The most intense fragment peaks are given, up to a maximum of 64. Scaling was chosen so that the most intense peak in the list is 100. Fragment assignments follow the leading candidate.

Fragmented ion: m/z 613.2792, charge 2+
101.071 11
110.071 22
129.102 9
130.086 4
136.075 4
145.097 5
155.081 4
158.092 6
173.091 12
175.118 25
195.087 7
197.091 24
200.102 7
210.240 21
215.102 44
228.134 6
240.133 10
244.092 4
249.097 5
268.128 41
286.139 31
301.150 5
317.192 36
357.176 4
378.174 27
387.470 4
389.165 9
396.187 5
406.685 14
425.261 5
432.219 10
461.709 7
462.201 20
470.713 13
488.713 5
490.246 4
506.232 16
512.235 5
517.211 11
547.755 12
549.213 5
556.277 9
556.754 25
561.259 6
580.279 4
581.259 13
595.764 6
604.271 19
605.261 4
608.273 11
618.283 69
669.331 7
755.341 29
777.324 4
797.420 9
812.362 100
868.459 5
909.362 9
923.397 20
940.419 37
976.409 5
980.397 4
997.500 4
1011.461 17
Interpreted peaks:
175.118  y1 +R
317.192  y3 +AA
432.219  y4 +D
561.259  y5 +E
618.283  y6 +G
755.341  y7 +H
378.174  y7++
812.362  y8 +G
406.685  y8++
940.419  y9 +Q
470.713  y9++
1011.461  y10 +A
506.232  y10++
556.754  y11++ +T
215.102  b2 +[+42.0106]-AT
286.139  b3 +A
608.273  b6 +QGH
909.362  b9 +GED
980.397  b10 +A
158.092  y1-NH3
923.397  y9-NH3
461.709  y9-H2O++
462.201  y9-NH3++
547.755  y11-H2O++
197.091  b2-H2O
268.128  b3-H2O
396.187  b4-H2O
580.279  a6
604.271  parent-H2O++
145.097  internal-TA-CO
155.081  internal-TA-H2O
173.091  internal-TA
195.087  internal-GH
200.102  internal-AQ
301.150  internal-TAQ
101.071  imm(Q)
110.071  imm(H)
Best hit: [+42.0106]-ATAQGHGEDAAR
Reliability: very high, 99%
Formula: C48H76N18O20
Precursor error: -3.7 ppm
Matched intensity: 81%
Cleavages seen: 11 of 11
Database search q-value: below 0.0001
Protein match: Ras modification protein ERF4 (LOC116298657, A0A6P8I6T2)
Location: 2-13
Observed mass: 1224.544 Da
Residues whose order the peaks leave open: none

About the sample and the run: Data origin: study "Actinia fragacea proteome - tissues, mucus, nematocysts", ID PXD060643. Sample source (organism): Actinia fragacea. The sample: material: nematocysts; extract: SDT buffer protein extract, trypsin digest. Digestion protease: trypsin. Acquisition was done on Q Exactive HF.